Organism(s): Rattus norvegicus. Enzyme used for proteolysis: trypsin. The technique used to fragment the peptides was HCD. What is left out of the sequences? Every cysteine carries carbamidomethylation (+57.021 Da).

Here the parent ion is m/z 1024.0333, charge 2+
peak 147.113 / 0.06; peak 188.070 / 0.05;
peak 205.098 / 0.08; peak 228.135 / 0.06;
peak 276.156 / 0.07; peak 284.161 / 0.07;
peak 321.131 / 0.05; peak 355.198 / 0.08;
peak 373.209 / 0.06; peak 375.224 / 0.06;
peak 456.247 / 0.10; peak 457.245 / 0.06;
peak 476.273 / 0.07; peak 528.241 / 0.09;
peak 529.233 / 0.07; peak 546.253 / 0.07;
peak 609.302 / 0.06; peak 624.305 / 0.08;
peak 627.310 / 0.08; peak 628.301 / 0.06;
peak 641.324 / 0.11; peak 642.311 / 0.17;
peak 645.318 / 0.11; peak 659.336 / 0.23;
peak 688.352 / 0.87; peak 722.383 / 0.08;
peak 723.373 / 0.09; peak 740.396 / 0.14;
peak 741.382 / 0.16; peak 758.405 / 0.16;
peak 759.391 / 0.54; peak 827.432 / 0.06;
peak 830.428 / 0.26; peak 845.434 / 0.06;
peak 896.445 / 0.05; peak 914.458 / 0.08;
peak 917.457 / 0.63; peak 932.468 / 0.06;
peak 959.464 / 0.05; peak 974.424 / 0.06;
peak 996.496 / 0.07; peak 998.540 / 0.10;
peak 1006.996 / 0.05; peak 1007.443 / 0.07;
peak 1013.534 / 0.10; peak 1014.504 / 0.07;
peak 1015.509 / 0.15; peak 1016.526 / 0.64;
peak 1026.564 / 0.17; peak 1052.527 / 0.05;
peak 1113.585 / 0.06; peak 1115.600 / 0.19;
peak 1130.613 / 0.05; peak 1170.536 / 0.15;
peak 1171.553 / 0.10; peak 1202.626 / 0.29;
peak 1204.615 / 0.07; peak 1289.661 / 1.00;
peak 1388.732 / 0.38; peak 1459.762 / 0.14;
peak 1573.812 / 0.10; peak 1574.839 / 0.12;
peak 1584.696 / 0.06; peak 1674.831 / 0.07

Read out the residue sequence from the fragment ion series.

The precursor ion (m/z 1024.0333, charge 2+) has a neutral mass of 2046.052 Da.

y-ion series, C-terminus onward, starting at 19.018 (water plus a proton):
y1 147.113: +128.095 = K
y2 276.156: +129.043 = E
y3 375.224: +99.068 = V
y4 476.273: +101.049 = T
y6 688.352: +212.079 = tentatively D + P, order unknown
y7 759.391: +71.039 = A
y8 830.428: +71.037 = A
y9 917.457: +87.029 = S
y10 1016.526: +99.069 = V
y11 1115.600: +99.074 = V
y12 1202.626: +87.026 = S
y13 1289.661: +87.035 = S
y14 1388.732: +99.071 = V
y15 1459.762: +71.030 = A
y16 1573.812: +114.050 = N
Mass difference, last y ion to MH+: 473.25 = an unresolved gap

b-ion ladder, read starting at the N-terminus, from a single proton (1.007):
b? 373.209: +372.202 = an unresolved gap
b? 659.336: +286.127 = an unresolved gap
b? 758.405: +99.069 = V
b? 845.434: +87.029 = S
b? 932.468: +87.034 = S
b? 1130.613: +198.145 = tentatively V + V

b 373.209 plus y 1573.812 differs from the neutral mass plus two protons by 101.05 = T

Combined: [gap 372.202]TNAVSSVVSAA[gap 212.079]TVEK. These steps give only the mass of each gap.

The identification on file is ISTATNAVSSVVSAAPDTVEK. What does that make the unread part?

372.202 Da is ISTA, whose residues add up to 372.201.
212.079 Da is PD, whose residues add up to 212.080.
The whole peptide comes to 2046.048 Da, against 2046.052 measured.

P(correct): 0.99
Peak assignments:
147.113 y1
276.156 y2
284.161 b3-18
355.198 b4-18
373.209 b4
375.224 y3
456.247 b5-18
476.273 y4
641.324 b7-18
642.311 b7-17
659.336 b7
688.352 y6
740.396 b8-18
741.382 b8-17
758.405 b8
759.391 y7
827.432 b9-18
830.428 y8
845.434 b9
914.458 b10-18
917.457 y9
932.468 b10
1013.534 b11-18
1014.504 b11-17
1015.509 precursor-17^2+
1016.526 y10
1113.585 b12-17
1115.600 y11
1130.613 b12
1202.626 y12
1289.661 y13
1388.732 y14
1459.762 y15
1573.812 y16